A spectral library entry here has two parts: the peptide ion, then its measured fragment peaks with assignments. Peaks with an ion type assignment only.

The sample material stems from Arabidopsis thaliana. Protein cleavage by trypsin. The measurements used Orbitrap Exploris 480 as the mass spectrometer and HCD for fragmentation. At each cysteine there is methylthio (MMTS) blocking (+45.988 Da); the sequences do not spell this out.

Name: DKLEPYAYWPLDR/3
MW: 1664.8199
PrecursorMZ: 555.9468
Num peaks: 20
136.076 68 Imm-Y
159.092 87 Imm-W
175.120 22 y1
227.103 5 b2-NH3
250.646 15 y4^2
261.124 6 internal PY
290.147 6 y2
332.162 8 internal PYA
335.172 5 y5-NH3^2
403.230 8 y3
483.257 8 y4-NH3
486.259 8 b4
500.284 100 y4
583.310 6 b5
686.365 18 y5
746.376 6 b6
817.413 14 b7
849.425 12 y6
920.467 6 y7
980.475 10 b8
Reliability: almost certain, 99%

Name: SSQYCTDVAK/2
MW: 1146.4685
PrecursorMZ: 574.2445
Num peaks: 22
129.103 42 y1-H2O
130.087 13 y1-NH3
136.076 15 Imm-Y
147.077 48 a2
147.113 30 y1
157.061 17 b2-H2O
175.072 31 b2
216.099 15 internal SQ
218.151 33 y2
285.120 17 b3-H2O
303.130 8 b3
317.219 23 y3
366.080 15 internal CTD
432.247 16 y4
465.149 10 internal CTDV
478.205 33 y8-H2O^2
529.144 15 internal YCTD
533.295 29 y5
682.292 84 y6
845.356 100 y7
956.389 32 y8-NH3
973.415 16 y8
Reliability: highly likely, 90%

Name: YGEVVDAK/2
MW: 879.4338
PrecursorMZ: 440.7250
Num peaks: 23
129.103 13 y1-H2O
130.087 4 y1-NH3
136.076 100 Imm-Y
147.113 8 y1
159.077 2 internal GE-CO
187.072 4 internal GE
193.098 8 a2
200.140 2 y2-H2O
201.124 3 y2-NH3
218.151 22 y2
221.093 12 b2
229.119 2 internal EV
286.141 9 internal GEV
314.172 3 internal VVD
333.178 14 y3
350.136 6 b3
385.210 2 internal GEVV
432.246 10 y4
443.216 2 internal EVVD
531.315 9 y5
660.359 8 y6
699.370 2 y7-H2O
717.380 31 y7
Reliability: almost certain, 99%